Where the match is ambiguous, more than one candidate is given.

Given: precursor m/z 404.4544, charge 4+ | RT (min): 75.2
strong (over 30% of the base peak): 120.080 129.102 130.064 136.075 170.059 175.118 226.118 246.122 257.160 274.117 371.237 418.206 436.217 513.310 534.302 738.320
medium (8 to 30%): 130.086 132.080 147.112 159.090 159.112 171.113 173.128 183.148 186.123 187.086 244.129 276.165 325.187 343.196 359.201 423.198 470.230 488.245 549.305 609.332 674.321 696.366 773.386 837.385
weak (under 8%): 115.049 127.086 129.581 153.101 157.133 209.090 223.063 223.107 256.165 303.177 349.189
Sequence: KGYSVDKVWEM(ox)TR
Probability: 0.99
Molecular formula: C71H111N19O22S; Matched intensity: 35%; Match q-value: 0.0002; Species: Saccharomyces cerevisiae; Neutral mass: 1613.788 Da
Peak identities:
175.12 y1
136.08 imm. Y
418.21 b4-H2O
436.22 b4
738.32 y5
674.32 y5-CH4SO
276.17 y2
343.20 VDK internal
359.20 y3-CH4SO
159.09 imm. W
773.39 y6-CH4SO
837.39 y6
423.20 y3
186.12 b2
488.25 y4-CH4SO
349.19 b3
129.58 y2-H2O^2

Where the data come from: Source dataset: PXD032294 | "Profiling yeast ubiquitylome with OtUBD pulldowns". The material is from Saccharomyces cerevisiae. Experimental condition: material: whole cell lysate, affinity pulldown eluate; medium: YPD; time: mid-exponential phase. Peptides were produced with trypsin as the protease. The peptides were measured on Q Exactive.